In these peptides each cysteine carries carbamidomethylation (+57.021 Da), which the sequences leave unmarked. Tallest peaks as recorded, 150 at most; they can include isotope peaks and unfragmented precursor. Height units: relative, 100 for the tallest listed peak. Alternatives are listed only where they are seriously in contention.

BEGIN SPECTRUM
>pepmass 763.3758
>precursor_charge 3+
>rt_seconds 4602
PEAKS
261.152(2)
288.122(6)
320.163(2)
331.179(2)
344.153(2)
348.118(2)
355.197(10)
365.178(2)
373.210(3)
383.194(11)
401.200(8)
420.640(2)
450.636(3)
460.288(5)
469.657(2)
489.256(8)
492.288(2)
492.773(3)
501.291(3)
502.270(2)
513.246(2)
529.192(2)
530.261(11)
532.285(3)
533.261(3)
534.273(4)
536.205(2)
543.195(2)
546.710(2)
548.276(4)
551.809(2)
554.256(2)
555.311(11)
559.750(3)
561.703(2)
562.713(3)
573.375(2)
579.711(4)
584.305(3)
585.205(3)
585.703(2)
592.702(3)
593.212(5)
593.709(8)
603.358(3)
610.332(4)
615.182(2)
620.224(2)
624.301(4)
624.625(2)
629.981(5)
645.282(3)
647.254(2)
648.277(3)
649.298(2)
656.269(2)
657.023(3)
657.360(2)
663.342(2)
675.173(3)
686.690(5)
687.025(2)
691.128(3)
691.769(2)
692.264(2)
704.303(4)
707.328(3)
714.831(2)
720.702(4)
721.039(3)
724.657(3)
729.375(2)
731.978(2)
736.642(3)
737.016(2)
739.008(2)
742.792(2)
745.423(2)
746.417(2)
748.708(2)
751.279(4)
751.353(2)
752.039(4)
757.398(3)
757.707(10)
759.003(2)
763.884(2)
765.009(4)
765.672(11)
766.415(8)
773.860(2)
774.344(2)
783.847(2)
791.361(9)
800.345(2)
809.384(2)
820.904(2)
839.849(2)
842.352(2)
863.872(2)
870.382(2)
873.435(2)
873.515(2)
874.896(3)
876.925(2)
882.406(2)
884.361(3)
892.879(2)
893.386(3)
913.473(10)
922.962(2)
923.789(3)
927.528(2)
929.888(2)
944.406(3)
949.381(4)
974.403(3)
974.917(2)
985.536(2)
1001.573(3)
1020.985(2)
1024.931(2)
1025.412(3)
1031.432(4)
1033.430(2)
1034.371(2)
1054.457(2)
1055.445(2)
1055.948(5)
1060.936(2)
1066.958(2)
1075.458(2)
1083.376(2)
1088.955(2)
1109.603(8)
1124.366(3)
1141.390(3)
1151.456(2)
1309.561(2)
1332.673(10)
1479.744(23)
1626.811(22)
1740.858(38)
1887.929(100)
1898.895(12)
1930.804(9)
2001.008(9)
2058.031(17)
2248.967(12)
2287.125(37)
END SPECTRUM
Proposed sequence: ETGIFNFFDDTQKGDIIATR 99%
Theoretical neutral mass: 2287.1121 Da | Precursor mass error: -2.8 ppm | Share of listed intensity explained: 41% | Cleavages seen: 13 of 19 | Stretches of unproven order: E1-T2, G14-D15, I17-R20
Ions assigned: 288.122 is b3, 373.210 is y7^2, 383.194 is b4-H2O, 401.200 is b4, 460.288 is y4, 492.288 is y9-H2O^2, 492.773 is y9-NH3^2, 501.291 is y9^2, 530.261 is b5-H2O, 548.276 is b5, 551.809 is y10^2, 573.375 is y5, 645.282 is b6-NH3, 745.423 is y7, 757.707 is parent-NH3^3, 809.384 is b7, 873.515 is y8, 1001.573 is y9, 1054.457 is b9-NH3, 1332.673 is y12, 1479.744 is y13, 1626.811 is y14, 1740.858 is y15, 1887.929 is y16, 2001.008 is y17, 2058.031 is y18

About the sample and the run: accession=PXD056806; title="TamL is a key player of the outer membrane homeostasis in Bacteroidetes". Species sampled: Flavobacterium johnsoniae. Conditions of this sample: medium: CYE medium. Peptides were generated by digestion with trypsin. Tandem mass spectra were obtained on timsTOF Pro.